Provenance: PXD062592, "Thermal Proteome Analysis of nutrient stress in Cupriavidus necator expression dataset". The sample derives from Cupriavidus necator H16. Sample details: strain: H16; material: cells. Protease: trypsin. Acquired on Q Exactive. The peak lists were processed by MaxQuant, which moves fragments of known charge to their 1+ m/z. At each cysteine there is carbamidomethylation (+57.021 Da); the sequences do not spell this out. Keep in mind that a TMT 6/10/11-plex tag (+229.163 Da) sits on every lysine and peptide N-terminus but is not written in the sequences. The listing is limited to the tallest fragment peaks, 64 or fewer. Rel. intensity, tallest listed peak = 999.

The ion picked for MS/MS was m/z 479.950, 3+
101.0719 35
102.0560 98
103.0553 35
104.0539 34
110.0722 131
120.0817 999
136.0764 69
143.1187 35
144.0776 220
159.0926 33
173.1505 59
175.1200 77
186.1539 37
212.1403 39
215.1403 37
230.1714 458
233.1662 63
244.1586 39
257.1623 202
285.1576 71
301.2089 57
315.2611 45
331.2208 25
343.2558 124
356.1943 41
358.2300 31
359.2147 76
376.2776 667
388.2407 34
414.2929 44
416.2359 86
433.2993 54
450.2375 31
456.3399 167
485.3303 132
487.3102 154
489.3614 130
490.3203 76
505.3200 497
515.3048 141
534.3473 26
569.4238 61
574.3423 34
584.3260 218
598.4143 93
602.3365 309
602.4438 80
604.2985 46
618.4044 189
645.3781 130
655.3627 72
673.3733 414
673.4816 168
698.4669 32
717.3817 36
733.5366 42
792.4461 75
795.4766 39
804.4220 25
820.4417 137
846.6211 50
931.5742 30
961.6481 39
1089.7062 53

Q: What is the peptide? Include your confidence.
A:
* EGVSAFLEK | 99%

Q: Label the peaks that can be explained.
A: 376.2776 = y1, 505.3200 = y2, 618.4044 = y3, 359.2147 = b1, 416.2359 = b2, 515.3048 = b3, 602.3365 = b4, 673.3733 = b5, 820.4417 = b6, 244.1586 = y2-H2O^2, 584.3260 = b4-H2O, 655.3627 = b5-H2O, 331.2208 = a1, 388.2407 = a2, 487.3102 = a3, 574.3423 = a4, 645.3781 = a5, 792.4461 = a6, 102.0560 = Imm-E, 120.0817 = Imm-F, 230.1714 = tag ion

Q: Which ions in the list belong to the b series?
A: b1, b2, b3, b4, b5 and b6.

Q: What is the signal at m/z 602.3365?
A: Peak m/z 602.3365 -> b4: the first 4 residues (EGVS), charge 1+.